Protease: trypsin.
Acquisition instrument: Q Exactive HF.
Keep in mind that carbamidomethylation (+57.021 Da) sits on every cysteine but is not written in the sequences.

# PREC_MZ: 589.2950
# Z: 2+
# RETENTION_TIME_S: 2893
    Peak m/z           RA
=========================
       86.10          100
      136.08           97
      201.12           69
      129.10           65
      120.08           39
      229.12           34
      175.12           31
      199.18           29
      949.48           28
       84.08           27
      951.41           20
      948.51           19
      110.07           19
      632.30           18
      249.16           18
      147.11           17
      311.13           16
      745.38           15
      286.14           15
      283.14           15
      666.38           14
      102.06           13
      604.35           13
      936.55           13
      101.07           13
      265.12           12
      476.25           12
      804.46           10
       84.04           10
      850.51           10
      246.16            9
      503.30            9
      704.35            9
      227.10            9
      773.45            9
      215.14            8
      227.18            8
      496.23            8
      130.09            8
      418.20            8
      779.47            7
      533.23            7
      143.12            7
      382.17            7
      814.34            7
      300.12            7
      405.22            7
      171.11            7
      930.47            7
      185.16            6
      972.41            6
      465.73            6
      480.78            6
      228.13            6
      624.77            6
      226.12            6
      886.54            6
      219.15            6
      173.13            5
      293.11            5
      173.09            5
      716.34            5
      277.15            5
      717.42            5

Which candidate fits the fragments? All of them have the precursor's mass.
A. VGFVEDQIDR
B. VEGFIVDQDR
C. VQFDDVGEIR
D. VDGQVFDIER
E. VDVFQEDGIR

B
Matches among the b and y ions: 1 for A, 8 for B, 2 for C, 1 for D and 1 for E.

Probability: 99%
Fragment matches:
immonium E-18	84.04
immonium L/I	86.10
immonium Q	101.07
immonium E	102.06
immonium F	120.08
y1	175.12
a2	201.12
b2	229.12
b3	286.14
y3	418.20
y4	533.23
y5	632.30
y6	745.38
y8	949.48